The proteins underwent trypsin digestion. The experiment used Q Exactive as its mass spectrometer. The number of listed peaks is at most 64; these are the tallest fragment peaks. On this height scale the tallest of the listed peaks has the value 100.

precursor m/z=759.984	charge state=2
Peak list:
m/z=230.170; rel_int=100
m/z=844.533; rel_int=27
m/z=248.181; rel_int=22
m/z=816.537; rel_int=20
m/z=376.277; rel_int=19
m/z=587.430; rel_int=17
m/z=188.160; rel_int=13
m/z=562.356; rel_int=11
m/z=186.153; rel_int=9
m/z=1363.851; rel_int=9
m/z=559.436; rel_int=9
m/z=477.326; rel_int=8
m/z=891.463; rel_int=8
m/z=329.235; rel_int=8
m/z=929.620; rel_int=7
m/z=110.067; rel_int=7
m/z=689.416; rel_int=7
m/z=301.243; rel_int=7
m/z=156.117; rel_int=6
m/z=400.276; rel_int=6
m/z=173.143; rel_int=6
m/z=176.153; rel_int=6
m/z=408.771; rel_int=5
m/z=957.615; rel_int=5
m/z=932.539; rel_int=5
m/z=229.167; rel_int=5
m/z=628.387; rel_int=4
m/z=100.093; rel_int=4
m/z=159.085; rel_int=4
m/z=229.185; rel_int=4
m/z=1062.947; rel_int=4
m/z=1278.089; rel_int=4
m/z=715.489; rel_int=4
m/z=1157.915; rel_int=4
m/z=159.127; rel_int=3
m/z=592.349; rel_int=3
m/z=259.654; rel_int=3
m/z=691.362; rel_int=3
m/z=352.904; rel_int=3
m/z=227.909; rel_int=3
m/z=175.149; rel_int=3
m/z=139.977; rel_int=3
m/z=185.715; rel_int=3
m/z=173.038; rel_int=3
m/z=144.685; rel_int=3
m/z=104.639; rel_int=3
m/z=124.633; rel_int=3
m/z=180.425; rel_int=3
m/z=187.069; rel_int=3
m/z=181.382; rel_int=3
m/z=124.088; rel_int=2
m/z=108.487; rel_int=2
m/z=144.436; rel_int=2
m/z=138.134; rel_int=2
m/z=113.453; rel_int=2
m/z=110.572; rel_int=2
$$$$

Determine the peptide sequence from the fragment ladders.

The uncharged mass of the precursor at m/z 759.984 (2+) is 1517.953 Da.

For the y series, read from the C-terminus and start from water plus a proton (19.018):
y1 376.277: +357.259 = K(+229.16)
y2 562.356: +186.079 = W
y 932.539: +370.183 = a gap, left open
MH+ minus the last y ion: 586.42 = K(+229.16) with the terminal +229.16

Series: b; read from: N-terminus; start: a proton (1.007):
b1 587.430: +586.423 = K(+229.16) with the terminal +229.16
b 715.489: +128.059 = perhaps Q, or A + G (order unknown)
b 844.533: +129.044 = E
b 957.615: +113.082 = L/I
Interval from the last b ion to the full peptide (MH+ less H2O): 543.34 = perhaps K(+229.16) + W (order unknown)

What the steps support is [TMT6plex]-K[TMT6plex](128.059 Da)ELWK[TMT6plex]; they leave the rest open. L stands for leucine or isoleucine, which have the same mass.

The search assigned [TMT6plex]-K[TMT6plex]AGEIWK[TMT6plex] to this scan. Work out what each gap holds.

The gap of 128.059 is AG, calculated 128.059.
Total: 1517.954 Da calculated, 1517.953 Da from the precursor.

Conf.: highly likely
Explained peaks:
ion	m/z
y1	376.277
y2	562.356
y6	932.539
b1	587.430
b3	715.489
b4	844.533
b5	957.615
a1	559.436
a4	816.537
a5	929.620
intact tag	230.170